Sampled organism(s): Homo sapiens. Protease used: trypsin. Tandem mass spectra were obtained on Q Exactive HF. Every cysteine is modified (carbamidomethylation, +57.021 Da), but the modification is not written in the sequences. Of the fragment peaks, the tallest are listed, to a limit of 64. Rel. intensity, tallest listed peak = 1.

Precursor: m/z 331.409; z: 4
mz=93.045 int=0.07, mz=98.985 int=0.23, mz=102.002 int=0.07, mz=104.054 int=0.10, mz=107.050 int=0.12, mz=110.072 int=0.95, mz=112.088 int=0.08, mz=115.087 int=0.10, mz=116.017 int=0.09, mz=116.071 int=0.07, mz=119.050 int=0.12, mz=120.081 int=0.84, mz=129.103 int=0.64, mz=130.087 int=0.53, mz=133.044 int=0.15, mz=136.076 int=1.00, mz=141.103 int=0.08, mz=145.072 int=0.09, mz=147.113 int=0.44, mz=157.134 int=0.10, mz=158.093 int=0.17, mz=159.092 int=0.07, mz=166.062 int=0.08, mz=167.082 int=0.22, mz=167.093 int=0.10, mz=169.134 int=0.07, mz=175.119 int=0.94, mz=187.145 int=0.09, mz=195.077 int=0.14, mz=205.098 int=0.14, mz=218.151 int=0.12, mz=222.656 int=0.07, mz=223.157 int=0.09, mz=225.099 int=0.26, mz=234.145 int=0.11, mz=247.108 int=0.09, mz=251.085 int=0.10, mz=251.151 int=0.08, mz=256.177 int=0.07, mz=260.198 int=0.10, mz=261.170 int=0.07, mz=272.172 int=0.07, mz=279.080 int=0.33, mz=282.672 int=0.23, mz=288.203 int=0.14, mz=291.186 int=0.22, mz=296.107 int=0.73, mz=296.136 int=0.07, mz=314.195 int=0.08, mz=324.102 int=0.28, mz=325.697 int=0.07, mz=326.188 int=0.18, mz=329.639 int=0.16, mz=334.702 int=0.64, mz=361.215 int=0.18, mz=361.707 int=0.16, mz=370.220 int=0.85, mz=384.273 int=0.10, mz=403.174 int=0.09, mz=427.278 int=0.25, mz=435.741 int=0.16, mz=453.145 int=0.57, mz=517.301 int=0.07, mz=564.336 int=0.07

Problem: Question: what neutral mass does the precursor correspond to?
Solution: 1321.607 Da, where the mass equals 4 times (m/z − 1.00728).

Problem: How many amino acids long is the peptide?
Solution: 10 residues.

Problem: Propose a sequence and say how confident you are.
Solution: CYEMASHLRR (99%)

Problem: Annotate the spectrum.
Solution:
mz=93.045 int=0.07 [?], mz=98.985 int=0.23 [?], mz=102.002 int=0.07 [?], mz=104.054 int=0.10 [immonium M], mz=107.050 int=0.12 [?], mz=110.072 int=0.95 [immonium H], mz=112.088 int=0.08 [immonium R-17], mz=115.087 int=0.10 [?], mz=116.017 int=0.09 [?], mz=116.071 int=0.07 [?], mz=119.050 int=0.12 [?], mz=120.081 int=0.84 [?], mz=129.103 int=0.64 [?], mz=130.087 int=0.53 [?], mz=133.044 int=0.15 [a1], mz=136.076 int=1.00 [immonium Y], mz=141.103 int=0.08 [?], mz=145.072 int=0.09 [?], mz=147.113 int=0.44 [?], mz=157.134 int=0.10 [?], mz=158.093 int=0.17 [y1-17], mz=159.092 int=0.07 [?], mz=166.062 int=0.08 [?], mz=167.082 int=0.22 [?], mz=167.093 int=0.10 [?], mz=169.134 int=0.07 [?], mz=175.119 int=0.94 [y1], mz=187.145 int=0.09 [?], mz=195.077 int=0.14 [?], mz=205.098 int=0.14 [?], mz=218.151 int=0.12 [?], mz=222.656 int=0.07 [y3^2+], mz=223.157 int=0.09 [internal HL-28], mz=225.099 int=0.26 [internal SH], mz=234.145 int=0.11 [?], mz=247.108 int=0.09 [?], mz=251.085 int=0.10 [?], mz=251.151 int=0.08 [internal HL], mz=256.177 int=0.07 [?], mz=260.198 int=0.10 [?], mz=261.170 int=0.07 [?], mz=272.172 int=0.07 [?], mz=279.080 int=0.33 [?], mz=282.672 int=0.23 [y4-17^2+], mz=288.203 int=0.14 [?], mz=291.186 int=0.22 [y4^2+], mz=296.107 int=0.73 [a2], mz=296.136 int=0.07 [internal ASH], mz=314.195 int=0.08 [y2-17], mz=324.102 int=0.28 [b2], mz=325.697 int=0.07 [y5-18^2+], mz=326.188 int=0.18 [y5-17^2+], mz=329.639 int=0.16 [?], mz=334.702 int=0.64 [y5^2+], mz=361.215 int=0.18 [y6-18^2+], mz=361.707 int=0.16 [y6-17^2+], mz=370.220 int=0.85 [y6^2+], mz=384.273 int=0.10 [?], mz=403.174 int=0.09 [?], mz=427.278 int=0.25 [y3-17], mz=435.741 int=0.16 [y7^2+], mz=453.145 int=0.57 [b3], mz=517.301 int=0.07 [?], mz=564.336 int=0.07 [y4-17]

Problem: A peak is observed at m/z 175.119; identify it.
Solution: The signal at m/z 175.119 corresponds to y1, namely the last residue (R), charge 1+.

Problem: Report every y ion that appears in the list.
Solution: y1, y3, y4, y5, y6 and y7.

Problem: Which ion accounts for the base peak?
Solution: Ion immonium Y is the peak at m/z 136.076: the immonium ion of tyrosine.

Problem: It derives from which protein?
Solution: Profilin-1 (PFN1, P07737), residues 128 to 137.